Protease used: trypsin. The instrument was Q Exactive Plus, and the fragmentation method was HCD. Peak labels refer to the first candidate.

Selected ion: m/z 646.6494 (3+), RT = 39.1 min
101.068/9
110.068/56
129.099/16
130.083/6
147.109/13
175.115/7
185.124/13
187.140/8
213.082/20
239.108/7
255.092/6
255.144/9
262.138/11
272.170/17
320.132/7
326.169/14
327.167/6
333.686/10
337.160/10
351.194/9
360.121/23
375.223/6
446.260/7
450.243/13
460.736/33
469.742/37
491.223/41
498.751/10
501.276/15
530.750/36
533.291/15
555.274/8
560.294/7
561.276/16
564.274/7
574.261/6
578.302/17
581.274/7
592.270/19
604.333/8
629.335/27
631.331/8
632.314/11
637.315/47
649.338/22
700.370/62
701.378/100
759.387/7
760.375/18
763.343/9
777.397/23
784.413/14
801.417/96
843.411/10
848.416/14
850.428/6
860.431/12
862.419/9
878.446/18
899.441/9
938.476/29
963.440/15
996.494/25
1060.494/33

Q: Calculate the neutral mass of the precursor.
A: Taking the proton mass 1.00728 off the m/z and then multiplying by 3 gives 1936.926 Da.

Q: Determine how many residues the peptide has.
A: Length: 18 residues.

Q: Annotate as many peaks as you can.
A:
y2 262.138
b3-NH3 320.132
int. QTP 327.167
b3 337.160
y7^2+ 351.194
int. PDM(ox) 360.121
y3 375.223
y4 446.260
b4 450.243
y10-CH4SO^2+ 498.751
y10^2+ 530.750
y5 533.291
int. PASALD 555.274
b5-H2O 560.294
b5-NH3 561.276
b5 578.302
y11^2+ 581.274
y6 604.333
b6-H2O 631.331
b6-NH3 632.314
b6 649.338
y7 701.378
b7-H2O 759.387
b7-NH3 760.375
b7 777.397
y8-CH4SO 784.413
y8 848.416
b8-H2O 860.431
b8 878.446
y9-CH4SO 899.441
y9 963.440
y10-CH4SO 996.494
y10 1060.494

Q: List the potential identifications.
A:
- QAHLQAQTPDM(ox)PASALDK | 99%